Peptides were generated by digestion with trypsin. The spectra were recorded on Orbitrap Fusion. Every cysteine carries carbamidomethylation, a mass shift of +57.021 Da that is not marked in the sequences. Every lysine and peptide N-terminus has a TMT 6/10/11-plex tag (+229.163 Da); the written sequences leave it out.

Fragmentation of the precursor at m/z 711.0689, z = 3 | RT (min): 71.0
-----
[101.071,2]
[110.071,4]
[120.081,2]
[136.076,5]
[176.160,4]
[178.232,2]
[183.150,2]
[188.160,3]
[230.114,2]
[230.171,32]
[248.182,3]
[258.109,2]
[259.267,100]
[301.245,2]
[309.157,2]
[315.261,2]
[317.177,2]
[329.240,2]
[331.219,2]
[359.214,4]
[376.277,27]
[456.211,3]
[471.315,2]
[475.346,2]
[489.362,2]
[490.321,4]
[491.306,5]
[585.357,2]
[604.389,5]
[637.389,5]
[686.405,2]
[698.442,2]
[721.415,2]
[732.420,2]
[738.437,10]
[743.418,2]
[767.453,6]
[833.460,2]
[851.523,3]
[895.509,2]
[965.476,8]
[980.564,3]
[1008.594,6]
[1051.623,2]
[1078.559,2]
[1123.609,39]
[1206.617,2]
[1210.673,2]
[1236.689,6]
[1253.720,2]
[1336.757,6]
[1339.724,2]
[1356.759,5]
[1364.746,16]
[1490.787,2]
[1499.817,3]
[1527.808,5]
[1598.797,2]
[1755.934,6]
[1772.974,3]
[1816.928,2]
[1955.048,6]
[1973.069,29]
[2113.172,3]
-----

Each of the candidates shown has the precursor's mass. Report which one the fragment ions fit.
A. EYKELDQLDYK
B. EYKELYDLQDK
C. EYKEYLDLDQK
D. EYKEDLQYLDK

Which one? D, EYKEDLQYLDK. Matched fragment ions of the b and y series: 10 for A, 7 for B, 6 for C and 13 for D.

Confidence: 99%
Interpreted peaks:
1123.61 → b5
230.17 → intact tag
376.28 → y1
1364.75 → b7
1755.93 → b10
1336.76 → a7
1236.69 → b6
767.45 → y4
1008.59 → b4
1527.81 → b8
604.39 → y3
136.08 → immonium Y
491.31 → y2
359.21 → b1
1499.82 → a8
1772.97 → y10
895.51 → y5
331.22 → a1
101.07 → immonium Q